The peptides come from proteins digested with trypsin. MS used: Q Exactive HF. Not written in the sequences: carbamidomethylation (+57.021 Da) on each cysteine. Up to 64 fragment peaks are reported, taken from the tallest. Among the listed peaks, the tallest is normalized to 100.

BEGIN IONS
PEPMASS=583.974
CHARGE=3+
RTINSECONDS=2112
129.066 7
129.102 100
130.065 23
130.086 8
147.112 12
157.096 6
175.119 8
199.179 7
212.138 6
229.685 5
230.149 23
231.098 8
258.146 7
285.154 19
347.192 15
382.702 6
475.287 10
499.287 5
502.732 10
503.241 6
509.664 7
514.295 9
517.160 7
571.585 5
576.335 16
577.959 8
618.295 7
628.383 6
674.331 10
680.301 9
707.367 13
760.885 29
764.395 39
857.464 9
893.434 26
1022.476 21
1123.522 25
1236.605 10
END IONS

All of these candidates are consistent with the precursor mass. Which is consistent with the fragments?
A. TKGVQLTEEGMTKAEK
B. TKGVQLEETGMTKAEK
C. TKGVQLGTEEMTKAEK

A, which is TKGVQLTEEGMTKAEK. Matching the b and y ions to the spectrum gives 15 for A, 12 for B and 10 for C.

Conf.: confident
Annotated peaks:
ion	m/z
y1	147.11
y3	347.19
y4	475.29
y5	576.34
y6	707.37
y7	764.40
y7^2	382.70
y8	893.43
y9	1022.48
y10	1123.52
y11	1236.61
y14^2	760.89
b2	230.15
b5	514.30
b8	857.46
y1-18	129.10
y1-17	130.09
y2-18	258.15
y2-17^2	130.07
y9-18^2	502.73
y12-17^2	674.33
b2-18	212.14
p-18^3	577.96
int GV	157.10
int TE	231.10
int GVQ	285.15